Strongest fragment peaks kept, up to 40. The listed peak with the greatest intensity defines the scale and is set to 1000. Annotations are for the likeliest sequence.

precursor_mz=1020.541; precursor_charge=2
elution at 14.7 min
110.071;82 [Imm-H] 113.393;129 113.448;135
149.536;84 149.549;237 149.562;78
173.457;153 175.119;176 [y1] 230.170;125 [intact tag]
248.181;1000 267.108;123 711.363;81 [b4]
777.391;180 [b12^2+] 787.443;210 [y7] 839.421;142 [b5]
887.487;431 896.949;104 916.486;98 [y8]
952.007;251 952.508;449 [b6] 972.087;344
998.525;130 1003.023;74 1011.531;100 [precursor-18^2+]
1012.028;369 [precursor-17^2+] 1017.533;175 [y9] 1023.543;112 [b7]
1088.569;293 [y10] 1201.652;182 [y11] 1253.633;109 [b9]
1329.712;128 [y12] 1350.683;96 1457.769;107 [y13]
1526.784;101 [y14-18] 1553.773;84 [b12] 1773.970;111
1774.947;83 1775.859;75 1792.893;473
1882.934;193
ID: (+229.16)-HESQQLATETQALAQR
Chance of being right: 0.99
Mods: a TMT 6/10/11-plex tag on the N-terminus
Formula: C82[13C]4H143N26[15N]O30
Calculated monoisotopic mass: 2039.0599 Da
Matched intensity: 43%
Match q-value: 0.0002
Organism: Homo sapiens

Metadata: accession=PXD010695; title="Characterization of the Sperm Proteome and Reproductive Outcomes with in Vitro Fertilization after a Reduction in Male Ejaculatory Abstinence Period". Species sampled: Homo sapiens. Conditions of this sample: material: sperm from semen; clinical group: normal. The proteins underwent trypsin digestion. Instrument used: Orbitrap Fusion. Fragmentation used: HCD.